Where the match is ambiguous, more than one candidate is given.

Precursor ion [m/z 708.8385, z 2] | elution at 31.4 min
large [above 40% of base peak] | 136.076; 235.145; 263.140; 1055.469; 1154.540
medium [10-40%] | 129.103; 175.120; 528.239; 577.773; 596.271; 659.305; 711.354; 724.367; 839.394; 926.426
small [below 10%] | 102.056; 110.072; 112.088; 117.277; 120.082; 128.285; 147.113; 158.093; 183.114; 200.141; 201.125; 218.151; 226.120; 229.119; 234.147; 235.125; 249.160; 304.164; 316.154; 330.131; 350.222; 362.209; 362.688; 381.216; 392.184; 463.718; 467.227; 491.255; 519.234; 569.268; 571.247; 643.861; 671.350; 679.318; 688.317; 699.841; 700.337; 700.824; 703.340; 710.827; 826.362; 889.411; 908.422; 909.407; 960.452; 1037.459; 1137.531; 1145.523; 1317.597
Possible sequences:
#1 VYVESDKEYER [confident, 99%]
Monoisotopic mass: 1415.6569 Da; Precursor mass error: +3.9 ppm; Matched intensity: 86%; Organism: Candida albicans
Matched peaks: 102.056: E immonium, 112.088: R-NH3 immonium, 136.076: Y immonium, 158.093: y1-NH3, 175.120: y1, 201.125: internal VE-CO, 229.119: internal VE, 235.145: a2, 263.140: b2, 304.164: y2, 316.154: internal VES, 362.209: b3, 362.688: y5²⁺, 392.184: internal YVE, 463.718: y7²⁺, 467.227: y3, 491.255: b4, 519.234: y8-H2O²⁺, 528.239: y8²⁺, 577.773: y9²⁺, 596.271: y4, 659.305: y10²⁺, 699.841: precursor-H2O²⁺, 700.337: precursor-H2O²⁺ isotope, 724.367: y5, 839.394: y6, 908.422: y7-H2O, 909.407: y7-NH3, 926.426: y7, 1037.459: y8-H2O, 1055.469: y8, 1154.540: y9, 1317.597: y10

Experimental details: The origin of the sample is Candida albicans. Recorded for this sample: material: isolated mitochondria; extract: FASP trypsin digest. The digestion used trypsin. For these measurements the instrument was LTQ Orbitrap Elite and fragmentation was done by HCD.